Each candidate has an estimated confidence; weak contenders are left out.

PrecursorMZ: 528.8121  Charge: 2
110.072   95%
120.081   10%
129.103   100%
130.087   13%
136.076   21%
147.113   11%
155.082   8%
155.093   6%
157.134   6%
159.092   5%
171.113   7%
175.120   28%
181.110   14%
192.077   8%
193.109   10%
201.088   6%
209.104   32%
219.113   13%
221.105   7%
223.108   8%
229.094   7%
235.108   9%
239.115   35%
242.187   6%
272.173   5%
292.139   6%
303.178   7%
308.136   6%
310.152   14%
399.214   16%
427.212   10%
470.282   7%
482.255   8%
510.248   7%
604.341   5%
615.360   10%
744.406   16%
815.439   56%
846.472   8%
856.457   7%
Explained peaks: y7 = 815.439 | y1 = 175.120 | y6 = 744.406 | y7-H2O 2+ = 399.214 | y5 = 615.360 | b2 = 242.187
Candidates, best first:
- LKAENNVLR: 99%
Mods: none
Formula: C45H81N15O14
Bond coverage: 4 of 8
Source protein: HOOK N-terminal domain-containing protein (NCU01549, Q1K4Y5)
Taxon: Neurospora crassa
Residues whose order the peaks leave open: L1-K2, N5-L8

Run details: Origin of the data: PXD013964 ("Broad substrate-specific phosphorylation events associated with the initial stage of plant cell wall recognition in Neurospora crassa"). The sample analysed here came from Neurospora crassa. Proteolysis was carried out with trypsin. Acquired on Q Exactive.